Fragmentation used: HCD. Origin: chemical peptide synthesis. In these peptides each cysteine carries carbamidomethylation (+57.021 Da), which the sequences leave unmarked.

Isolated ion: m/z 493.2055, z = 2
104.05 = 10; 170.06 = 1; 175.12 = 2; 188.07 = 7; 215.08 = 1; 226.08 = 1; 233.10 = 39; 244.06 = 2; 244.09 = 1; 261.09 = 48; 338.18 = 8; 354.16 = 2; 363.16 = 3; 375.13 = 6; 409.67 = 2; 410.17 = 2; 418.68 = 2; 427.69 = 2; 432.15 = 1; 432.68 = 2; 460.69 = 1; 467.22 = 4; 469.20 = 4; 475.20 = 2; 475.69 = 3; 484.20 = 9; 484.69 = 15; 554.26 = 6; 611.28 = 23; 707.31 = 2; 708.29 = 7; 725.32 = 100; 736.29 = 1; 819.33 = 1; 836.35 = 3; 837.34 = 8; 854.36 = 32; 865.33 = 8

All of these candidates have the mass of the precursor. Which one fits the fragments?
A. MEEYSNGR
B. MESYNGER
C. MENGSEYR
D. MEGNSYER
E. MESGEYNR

The answer is C. b and y ions matched: 6 for A, 6 for B, 12 for C, 9 for D and 6 for E.

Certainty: secure
Peak assignments: y1 (175.12), y2 (338.18), y3 (467.22), y4 (554.26), y5 (611.28), y6 (725.32), y6(2+) (363.16), y7 (854.36), y7(2+) (427.69), b2 (261.09), b3 (375.13), b4 (432.15), y6-18 (707.31), y6-17 (708.29), y6-18(2+) (354.16), y7-18 (836.35), y7-17 (837.34), y7-18(2+) (418.68), a2 (233.10), prec-18(2+) (484.20), prec-17(2+) (484.69), int EN-18 (226.08), int EN (244.09), imm. M (104.05)